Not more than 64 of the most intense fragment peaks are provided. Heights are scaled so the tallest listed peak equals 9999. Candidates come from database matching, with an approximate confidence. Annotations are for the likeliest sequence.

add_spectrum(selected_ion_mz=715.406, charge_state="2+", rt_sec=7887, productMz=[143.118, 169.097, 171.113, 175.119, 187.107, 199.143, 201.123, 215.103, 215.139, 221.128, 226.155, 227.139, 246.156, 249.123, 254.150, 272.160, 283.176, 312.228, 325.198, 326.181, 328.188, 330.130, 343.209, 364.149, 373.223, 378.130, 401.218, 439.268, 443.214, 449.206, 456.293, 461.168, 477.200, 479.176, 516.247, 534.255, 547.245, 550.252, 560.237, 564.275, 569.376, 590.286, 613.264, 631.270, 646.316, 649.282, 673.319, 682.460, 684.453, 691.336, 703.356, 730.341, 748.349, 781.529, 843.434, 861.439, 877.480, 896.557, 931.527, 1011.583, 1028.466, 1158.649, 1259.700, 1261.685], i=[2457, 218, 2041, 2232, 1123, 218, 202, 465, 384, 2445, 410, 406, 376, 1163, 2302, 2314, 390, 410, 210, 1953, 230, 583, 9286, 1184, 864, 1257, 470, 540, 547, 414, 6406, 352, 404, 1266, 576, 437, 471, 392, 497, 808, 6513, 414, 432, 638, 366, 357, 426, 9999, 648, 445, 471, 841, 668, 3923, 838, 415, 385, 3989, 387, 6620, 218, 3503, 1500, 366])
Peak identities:
- y1, 175.12
- y2, 246.16
- y3, 343.21
- y4, 456.29
- y5, 569.38
- y6, 682.46
- y7, 781.53
- y8, 896.56
- y9, 1011.58
- y10, 1158.65
- y11, 1259.70
- b2, 171.11
- b3, 272.16
- b5, 534.26
- b6, 649.28
- b7, 748.35
- b8, 861.44
- y3-H2O, 325.20
- y3-NH3, 326.18
- y4-NH3, 439.27
- b3-H2O, 254.15
- b4-H2O, 401.22
- b5-H2O, 516.25
- b6-H2O, 631.27
- b7-H2O, 730.34
- a2, 143.12
- PA internal, 169.10
- DV-CO internal, 187.11
- DV internal, 215.10
- LT internal, 215.14
- TF-CO internal, 221.13
- TF internal, 249.12
- DVL internal, 328.19
- DDV internal, 330.13
- TFD internal, 364.15
- FDD internal, 378.13
- DDVL internal, 443.21
- FDDV internal, 477.20
- TFDD internal, 479.18
Rank 1: GLTFDDVLIIPAR
ID confidence: secure, 99%
Modified residues: none
Molecular formula: C66H108N16O19
Calculated monoisotopic mass: 1428.7977 Da
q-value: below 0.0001
Observed mass: 1428.797 Da

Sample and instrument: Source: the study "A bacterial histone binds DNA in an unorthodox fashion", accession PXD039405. Sample details: organism: Bdellovibrio bacteriovorus; material: cells; extract: whole cell extract; method: Q Exactive, HCD, 120 min gradient. Digestion protease: trypsin. Fragmentation used: HCD.